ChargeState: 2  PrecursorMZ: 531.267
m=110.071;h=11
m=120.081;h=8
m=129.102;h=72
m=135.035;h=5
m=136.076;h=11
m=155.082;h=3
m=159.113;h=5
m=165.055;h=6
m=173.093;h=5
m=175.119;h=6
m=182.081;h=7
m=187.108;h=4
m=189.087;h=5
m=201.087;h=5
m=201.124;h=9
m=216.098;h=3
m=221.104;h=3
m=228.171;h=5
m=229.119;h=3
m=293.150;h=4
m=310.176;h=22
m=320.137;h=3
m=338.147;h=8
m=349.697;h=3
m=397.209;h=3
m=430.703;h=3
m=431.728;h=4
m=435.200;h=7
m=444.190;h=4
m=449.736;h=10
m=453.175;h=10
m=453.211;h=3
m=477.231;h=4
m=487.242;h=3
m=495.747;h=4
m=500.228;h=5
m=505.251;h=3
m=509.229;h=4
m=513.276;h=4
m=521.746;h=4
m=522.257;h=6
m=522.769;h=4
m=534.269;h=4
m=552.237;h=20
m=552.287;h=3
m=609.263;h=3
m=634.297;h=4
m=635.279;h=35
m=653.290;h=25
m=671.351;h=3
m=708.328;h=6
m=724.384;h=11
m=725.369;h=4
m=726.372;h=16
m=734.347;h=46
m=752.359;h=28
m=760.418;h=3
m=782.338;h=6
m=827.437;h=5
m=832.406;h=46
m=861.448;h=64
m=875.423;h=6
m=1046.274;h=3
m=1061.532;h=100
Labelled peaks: y1 182.081, y2 310.176, y6 724.384, y7 861.448, y8^2 495.747, b2 201.087, b3 338.147, b4 453.175, b5 552.237, b6 653.290, b7 752.359, y2-NH3 293.150, b3-H2O 320.137, b6-H2O 635.279, b7-H2O 734.347, b8-H2O^2 431.728, a2 173.093, parent-H2O^2 522.257, parent 1061.532, int(VT) 201.124, int(VK) 228.171, int(HDVT) 453.211, imm(H) 110.071, imm(Y) 136.076
Leading candidate: AEHDVTVKY
Certainty: almost certain, 99%
Molecular formula: C47H72N12O16; Share of listed intensity explained: 60%; Bond coverage: 8 of 8; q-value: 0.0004; Source protein: Xaa-Arg dipeptidase (PM20D2, Q8IYS1); Protein positions: 202-210; Species: Homo sapiens; Residues the ladder does not order: none

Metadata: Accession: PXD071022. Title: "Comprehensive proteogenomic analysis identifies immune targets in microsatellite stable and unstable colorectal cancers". The sample was obtained from Homo sapiens. Sample details: material: primary tumor tissue (colon); clinical group: colorectal adenocarcinoma; extract: HLA class I peptides (W6/32 immunoprecipitation). The workflow contained no protease digestion step. MS/MS acquired on Orbitrap Ascend.